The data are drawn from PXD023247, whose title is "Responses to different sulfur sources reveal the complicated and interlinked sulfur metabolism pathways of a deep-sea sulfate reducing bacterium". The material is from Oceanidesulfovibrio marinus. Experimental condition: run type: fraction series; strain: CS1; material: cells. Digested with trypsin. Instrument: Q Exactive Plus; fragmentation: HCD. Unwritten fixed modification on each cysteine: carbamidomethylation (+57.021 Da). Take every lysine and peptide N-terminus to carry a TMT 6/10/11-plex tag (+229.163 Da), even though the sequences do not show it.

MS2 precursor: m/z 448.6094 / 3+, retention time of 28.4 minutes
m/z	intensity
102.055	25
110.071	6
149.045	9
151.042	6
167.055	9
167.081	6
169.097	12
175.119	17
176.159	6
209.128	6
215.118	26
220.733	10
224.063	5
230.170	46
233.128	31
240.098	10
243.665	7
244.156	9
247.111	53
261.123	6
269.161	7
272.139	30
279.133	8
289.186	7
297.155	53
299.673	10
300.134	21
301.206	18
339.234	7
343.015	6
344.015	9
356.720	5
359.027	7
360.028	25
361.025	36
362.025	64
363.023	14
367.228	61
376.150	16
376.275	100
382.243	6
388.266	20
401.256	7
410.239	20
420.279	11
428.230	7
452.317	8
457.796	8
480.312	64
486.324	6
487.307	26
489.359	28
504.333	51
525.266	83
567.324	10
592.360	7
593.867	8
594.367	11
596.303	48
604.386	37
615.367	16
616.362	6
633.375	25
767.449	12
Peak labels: 376.275 y1 +K | 489.359 y2 +I | 604.386 y3 +D | 767.449 y4 +Y | 367.228 b1 +H | 480.312 b2 +I | 289.186 b3^2 +P | 428.230 b5^2 +YD | 339.234 a1 | 452.317 a2 | 376.150 internal PYD | 110.071 imm. H | 230.170 intact tag
Best match: HIPYDIK (confident, 99%)
PTMs: only the fixed ones
Elemental formula: C58[13C]8H104N12[15N]2O15
Calculated mass: 1342.8015 Da
Error: +3.6 ppm
Matched intensity: 30%
Bonds covered: 6 of 6
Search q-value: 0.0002
Protein match: Site-specific DNA-methyltransferase (E8L03_10895, A0ABX6NIG6)
Residues: 529-535
Observed mass: 1342.806 Da
Order not fixed by the main ion series: none